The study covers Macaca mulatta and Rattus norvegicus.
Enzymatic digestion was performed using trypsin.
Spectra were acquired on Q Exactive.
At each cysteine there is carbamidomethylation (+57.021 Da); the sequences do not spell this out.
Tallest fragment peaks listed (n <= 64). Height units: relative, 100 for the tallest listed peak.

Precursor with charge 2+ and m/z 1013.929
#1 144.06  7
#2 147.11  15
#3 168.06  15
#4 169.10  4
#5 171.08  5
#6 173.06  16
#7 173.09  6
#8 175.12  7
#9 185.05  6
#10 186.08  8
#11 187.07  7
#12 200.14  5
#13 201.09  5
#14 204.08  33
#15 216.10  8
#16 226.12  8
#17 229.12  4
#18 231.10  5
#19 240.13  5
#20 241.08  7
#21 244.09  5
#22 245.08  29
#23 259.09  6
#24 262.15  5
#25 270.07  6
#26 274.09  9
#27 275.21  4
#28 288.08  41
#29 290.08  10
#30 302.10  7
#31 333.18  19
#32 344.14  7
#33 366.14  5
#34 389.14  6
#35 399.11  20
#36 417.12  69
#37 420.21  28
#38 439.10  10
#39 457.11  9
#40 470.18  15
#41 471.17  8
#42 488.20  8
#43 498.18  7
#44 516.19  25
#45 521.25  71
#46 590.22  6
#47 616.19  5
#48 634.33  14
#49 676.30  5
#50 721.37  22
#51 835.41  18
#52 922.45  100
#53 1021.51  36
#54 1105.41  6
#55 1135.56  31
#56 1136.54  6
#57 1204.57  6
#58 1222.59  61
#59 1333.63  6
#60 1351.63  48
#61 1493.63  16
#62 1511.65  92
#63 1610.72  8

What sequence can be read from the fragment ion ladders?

The neutral mass is 2025.843 Da for the 2+ precursor at m/z 1013.929.

Take water plus a proton (19.018) as the start and read the y series from the C-terminus:
y1 147.11: +128.09 = K
y? 333.18: +186.07 = perhaps W, or A + D, or E + G (order unknown)
y? 420.21: +87.03 = S
y? 521.25: +101.04 = T
y? 634.33: +113.08 = L/I
y? 721.37: +87.04 = S
y? 835.41: +114.04 = N
y? 922.45: +87.04 = S
y? 1021.51: +99.06 = V
y? 1135.56: +114.05 = N
y? 1222.59: +87.03 = S
y? 1351.63: +129.04 = E
y? 1511.65: +160.02 = C(+57.02)
y? 1610.72: +99.07 = V
How far from the last y ion to MH+? 416.13 = an open gap

With a proton (1.007) as the starting point, the b ladder from the N-terminus reads:
b2 173.06: +172.05 = perhaps D + G (order unknown)
b3 288.08: +115.02 = D
b4 417.12: +129.04 = E
b5 516.19: +99.07 = V
b? 1105.41: +589.22 = an open gap

Together the steps give {172.05}DEVCESNVSNSLTS{186.07}K, with each open stretch written as its mass. Leu and Ile weigh the same, so both are written L.

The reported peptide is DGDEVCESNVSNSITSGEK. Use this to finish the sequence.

Gap 172.05 -> DG (172.048)
Gap 186.07 -> GE (186.064)
Whole peptide: calculated 2025.843 Da, measured 2025.843.

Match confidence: 0.99
Peaks accounted for: 922.45 (y9), 1511.65 (y14), 521.25 (y5), 417.12 (b4), 1222.59 (y12), 1351.63 (y13), 288.08 (b3), 1021.51 (y10), 1135.56 (y11), 245.08 (int(DE)), 420.21 (y4), 516.19 (b5), 721.37 (y7), 399.11 (b4-H2O), 333.18 (y3), 835.41 (y8), 173.06 (b2), 1493.63 (y14-H2O), 147.11 (y1), 634.33 (y6), 290.08 (int(CE)), 1610.72 (y15), 488.20 (a5), 187.07 (int(GE)), 302.10 (int(GDE)), 498.18 (b5-H2O), 344.14 (int(DEV)), 1105.41 (b10), 1204.57 (y12-H2O), 270.07 (b3-H2O), 229.12 (int(EV))